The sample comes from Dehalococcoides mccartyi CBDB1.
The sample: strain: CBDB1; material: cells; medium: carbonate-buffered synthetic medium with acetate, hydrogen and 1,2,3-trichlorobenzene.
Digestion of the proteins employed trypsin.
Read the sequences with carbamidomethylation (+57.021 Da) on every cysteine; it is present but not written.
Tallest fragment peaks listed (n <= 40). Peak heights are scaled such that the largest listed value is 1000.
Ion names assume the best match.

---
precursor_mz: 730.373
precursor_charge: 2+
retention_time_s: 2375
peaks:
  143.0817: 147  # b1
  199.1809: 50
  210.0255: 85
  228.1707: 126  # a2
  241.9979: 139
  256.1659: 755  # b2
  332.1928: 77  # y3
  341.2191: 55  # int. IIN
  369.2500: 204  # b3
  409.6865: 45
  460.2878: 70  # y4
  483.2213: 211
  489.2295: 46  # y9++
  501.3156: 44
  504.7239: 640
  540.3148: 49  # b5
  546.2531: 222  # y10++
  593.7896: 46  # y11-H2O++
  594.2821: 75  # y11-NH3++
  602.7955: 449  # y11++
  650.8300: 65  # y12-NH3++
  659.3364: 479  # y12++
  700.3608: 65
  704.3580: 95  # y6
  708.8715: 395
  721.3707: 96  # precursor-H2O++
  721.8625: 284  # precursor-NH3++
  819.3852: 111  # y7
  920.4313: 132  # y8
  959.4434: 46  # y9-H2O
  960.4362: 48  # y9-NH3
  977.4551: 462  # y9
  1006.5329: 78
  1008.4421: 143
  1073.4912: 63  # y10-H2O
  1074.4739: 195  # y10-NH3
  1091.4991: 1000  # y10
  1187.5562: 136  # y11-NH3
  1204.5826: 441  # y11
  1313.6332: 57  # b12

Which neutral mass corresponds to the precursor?
1458.731 Da = 2 × (m/z − 1.00728).

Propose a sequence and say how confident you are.
[Carbamyl]-VIINGTDEDKNAK
Estimated confidence: 85%

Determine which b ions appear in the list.
b1, b2, b3, b5 and b12.

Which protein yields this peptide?
YvlB/LiaX N-terminal domain-containing protein (cbdbA565, A0A916KM28), residues 53 to 65.

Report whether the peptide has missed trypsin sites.
1, after K10.